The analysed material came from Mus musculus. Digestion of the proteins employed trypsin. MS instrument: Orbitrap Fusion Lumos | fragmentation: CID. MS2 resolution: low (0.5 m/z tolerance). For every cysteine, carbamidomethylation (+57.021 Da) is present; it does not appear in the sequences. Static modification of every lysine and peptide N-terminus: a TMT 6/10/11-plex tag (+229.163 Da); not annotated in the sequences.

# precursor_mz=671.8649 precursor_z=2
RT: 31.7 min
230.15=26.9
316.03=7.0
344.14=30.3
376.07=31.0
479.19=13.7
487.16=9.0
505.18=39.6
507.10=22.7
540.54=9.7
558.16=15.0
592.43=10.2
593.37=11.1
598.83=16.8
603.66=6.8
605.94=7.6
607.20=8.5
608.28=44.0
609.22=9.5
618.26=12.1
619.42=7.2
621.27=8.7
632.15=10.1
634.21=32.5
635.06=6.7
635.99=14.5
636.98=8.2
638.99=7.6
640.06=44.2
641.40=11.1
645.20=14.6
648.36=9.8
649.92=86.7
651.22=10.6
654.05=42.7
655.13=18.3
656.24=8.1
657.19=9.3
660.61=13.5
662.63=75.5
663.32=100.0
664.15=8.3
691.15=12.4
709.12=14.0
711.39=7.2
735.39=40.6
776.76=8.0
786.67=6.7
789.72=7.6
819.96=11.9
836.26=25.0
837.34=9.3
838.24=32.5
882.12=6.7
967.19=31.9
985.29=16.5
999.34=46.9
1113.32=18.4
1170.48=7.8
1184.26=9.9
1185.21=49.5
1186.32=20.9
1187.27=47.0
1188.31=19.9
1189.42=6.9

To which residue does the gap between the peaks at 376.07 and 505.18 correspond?
gap=129.11; residue=glutamate (E); residue mass=129.04

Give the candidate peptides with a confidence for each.
NYTTEEK
Confidence: 0.99
Lower-ranked matches: n/a

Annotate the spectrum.
  316.03 a1
  344.14 b1
  376.07 y1
  479.19 a2
  487.16 y2-18
  505.18 y2
  507.10 b2
  608.28 b3
  609.22 b3 isotope
  634.21 y3
  635.06 y3 isotope
  662.63 p-18^2
  691.15 b4-18
  709.12 b4
  735.39 y4
  836.26 y5
  837.34 y5 isotope
  838.24 b5
  967.19 b6
  999.34 y6

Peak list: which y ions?
y1, y2, y3, y4, y5 and y6.